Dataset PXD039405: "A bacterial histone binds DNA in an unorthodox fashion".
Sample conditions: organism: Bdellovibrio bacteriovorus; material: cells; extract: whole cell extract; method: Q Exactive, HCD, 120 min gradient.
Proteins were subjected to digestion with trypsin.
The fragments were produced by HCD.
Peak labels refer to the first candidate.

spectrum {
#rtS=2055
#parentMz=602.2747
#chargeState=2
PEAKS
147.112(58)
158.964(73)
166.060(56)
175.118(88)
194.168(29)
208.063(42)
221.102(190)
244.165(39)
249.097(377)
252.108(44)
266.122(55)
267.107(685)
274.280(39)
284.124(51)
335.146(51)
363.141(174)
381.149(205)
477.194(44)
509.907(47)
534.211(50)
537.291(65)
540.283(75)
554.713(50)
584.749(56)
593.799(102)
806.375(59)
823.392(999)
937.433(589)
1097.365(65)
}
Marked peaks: 175.118 y1 +R, 823.392 y7, 937.433 y8 +N, 267.107 b2 +EH, 381.149 b3 +N, 249.097 b2-H2O, 363.141 b3-H2O, 252.108 internal HN, 284.124 internal PGE
Candidate: EHNPGEYTTR (confidence 0.85) / anything else (confidence 0.15)
Modified residues: none; Formula: C50H74N16O19; Precursor error: +2.7 ppm; Intensity explained: 72%; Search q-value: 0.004; Taxon: Bdellovibrio bacteriovorus; Precursor neutral mass: 1202.535 Da